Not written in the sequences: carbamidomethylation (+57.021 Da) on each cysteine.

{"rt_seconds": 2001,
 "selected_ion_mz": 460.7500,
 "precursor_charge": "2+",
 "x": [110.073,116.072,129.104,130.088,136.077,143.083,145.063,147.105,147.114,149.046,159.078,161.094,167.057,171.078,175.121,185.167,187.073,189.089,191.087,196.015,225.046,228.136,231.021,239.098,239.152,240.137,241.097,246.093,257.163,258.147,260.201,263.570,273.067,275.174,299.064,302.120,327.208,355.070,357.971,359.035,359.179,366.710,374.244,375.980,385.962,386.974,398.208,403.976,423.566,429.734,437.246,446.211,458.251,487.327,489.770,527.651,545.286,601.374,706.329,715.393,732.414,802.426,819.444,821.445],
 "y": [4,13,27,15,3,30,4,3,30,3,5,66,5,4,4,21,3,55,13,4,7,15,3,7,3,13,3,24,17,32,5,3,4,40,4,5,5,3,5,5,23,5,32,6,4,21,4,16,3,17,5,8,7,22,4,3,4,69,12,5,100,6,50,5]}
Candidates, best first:
1. TSMNLVQK, 99%
PTMs: none; Elemental formula: C38H69N11O13S; Calculated mass: 919.4797 Da; Precursor error: +6.2 ppm; Bonds covered: 7 of 7; Source protein: Stromelysin-1 (MMP3, P08254); Protein positions: 29-36; Organism: Homo sapiens; Neutral mass: 919.485 Da; Residues the ladder does not order: none
Annotated peaks:
129.104: y1-18
130.088: y1-17
147.114: y1
161.094: a2
171.078: b2-18
189.089: b2
228.136: internal NL
246.093: internal MN
257.163: y2-18
258.147: y2-17
275.174: y2
302.120: b3-18
327.208: internal NLV
359.179: internal MNL
366.710: y6^2+
374.244: y3
446.211: internal SMNL
458.251: internal MNLV
487.327: y4
601.374: y5
715.393: y6-17
732.414: y6
802.426: y7-17
819.444: y7

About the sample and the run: Material from Homo sapiens was analysed. Frag. method: HCD.